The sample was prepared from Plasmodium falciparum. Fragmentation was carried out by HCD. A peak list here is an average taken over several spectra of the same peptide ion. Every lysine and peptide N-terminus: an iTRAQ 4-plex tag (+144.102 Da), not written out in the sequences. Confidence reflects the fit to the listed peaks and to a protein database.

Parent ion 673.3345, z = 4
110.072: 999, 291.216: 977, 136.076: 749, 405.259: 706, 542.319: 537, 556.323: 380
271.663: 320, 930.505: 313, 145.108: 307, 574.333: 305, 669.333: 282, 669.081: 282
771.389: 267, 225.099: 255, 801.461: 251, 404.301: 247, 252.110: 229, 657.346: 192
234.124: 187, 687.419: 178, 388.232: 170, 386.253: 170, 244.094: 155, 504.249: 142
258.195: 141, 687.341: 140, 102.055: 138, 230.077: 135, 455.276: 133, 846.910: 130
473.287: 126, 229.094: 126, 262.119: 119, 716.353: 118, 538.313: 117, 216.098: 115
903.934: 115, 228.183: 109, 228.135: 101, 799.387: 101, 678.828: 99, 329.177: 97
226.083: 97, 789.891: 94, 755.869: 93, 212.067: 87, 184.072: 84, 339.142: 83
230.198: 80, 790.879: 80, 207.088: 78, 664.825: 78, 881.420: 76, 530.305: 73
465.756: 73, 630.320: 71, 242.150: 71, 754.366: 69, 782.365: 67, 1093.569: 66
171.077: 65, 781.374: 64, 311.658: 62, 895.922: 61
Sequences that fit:
#1 LQSTINEYSHNFNNLNDHNK | almost certain
Calculated mass: 2689.3088 Da; Matched intensity: 90%; Bond coverage: 19 of 19; Residues whose order the peaks leave open: none
Assigned peaks:
immonium E: 102.055
immonium H: 110.072
immonium Y: 136.076
whole tag: 145.108
internal SH-H2O: 207.088
internal QS: 216.098
internal SH: 225.099
internal NE-H2O: 226.083
internal IN: 228.135
internal NN: 229.094
internal ND: 230.077
a1: 230.198
internal NF-CO: 234.124
internal NE: 244.094
internal HN: 252.110
b1: 258.195
internal NF: 262.119
y3 2+: 271.663
y1: 291.216
y4 2+: 329.177
internal SHN: 339.142
b2: 386.253
y2-NH3: 388.232
y2: 405.259
b3-H2O: 455.276
b3: 473.287
y11 3+: 504.249
y3: 542.319
b4-H2O: 556.323
b4: 574.333
y9 2+: 630.320
y4: 657.346
prec-NH3 4+: 669.081
prec-NH3 4+ isotope: 669.333
y10-NH3 2+: 678.828
y10 2+: 687.341
b5: 687.419
b11 2+: 716.353
y5-NH3: 754.366
y11 2+: 755.869
y5: 771.389
b12-NH3 2+: 781.374
b12 2+: 789.891
y12-NH3 2+: 790.879
y12 2+: 799.387
b6: 801.461
b13 2+: 846.910
b14 2+: 903.934
b7: 930.505
b8: 1093.569